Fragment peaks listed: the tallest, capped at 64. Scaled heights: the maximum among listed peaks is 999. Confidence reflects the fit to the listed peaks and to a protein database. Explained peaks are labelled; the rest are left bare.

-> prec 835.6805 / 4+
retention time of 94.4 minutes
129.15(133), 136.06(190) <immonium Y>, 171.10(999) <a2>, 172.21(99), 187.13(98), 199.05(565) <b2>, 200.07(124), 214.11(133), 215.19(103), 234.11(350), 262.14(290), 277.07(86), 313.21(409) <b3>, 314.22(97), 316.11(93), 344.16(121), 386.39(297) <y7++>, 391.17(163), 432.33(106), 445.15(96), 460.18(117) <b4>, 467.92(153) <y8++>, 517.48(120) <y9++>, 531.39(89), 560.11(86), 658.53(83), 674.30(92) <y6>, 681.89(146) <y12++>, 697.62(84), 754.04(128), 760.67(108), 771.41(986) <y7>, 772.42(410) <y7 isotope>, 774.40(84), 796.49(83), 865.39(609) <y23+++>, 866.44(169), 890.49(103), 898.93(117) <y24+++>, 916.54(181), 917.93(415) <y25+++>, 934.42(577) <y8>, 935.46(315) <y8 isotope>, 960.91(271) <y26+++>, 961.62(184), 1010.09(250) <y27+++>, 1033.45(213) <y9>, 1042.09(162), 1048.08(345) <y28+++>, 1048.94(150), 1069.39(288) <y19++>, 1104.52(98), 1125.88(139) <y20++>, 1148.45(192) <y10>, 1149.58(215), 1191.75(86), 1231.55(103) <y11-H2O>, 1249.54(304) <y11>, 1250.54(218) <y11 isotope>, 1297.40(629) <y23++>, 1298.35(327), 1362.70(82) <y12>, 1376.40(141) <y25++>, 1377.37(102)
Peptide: VVNFEGTPDMIGKFVDVEITDVYPNSLRGK [0.99]
Modified residues: none | Formula: C150H235N37O47S | Theoretical neutral mass: 3338.6857 Da | Mass error: +2.2 ppm | Share of listed intensity explained: 68% | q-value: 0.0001 | Order taken from the database: P8-M10, G12-E18, N25-K30

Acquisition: Cleavage enzyme: trypsin. The peptide ions were fragmented by HCD; the mass spectrometer was Orbitrap Fusion. Expect fragment mass errors of up to 0.5 m/z.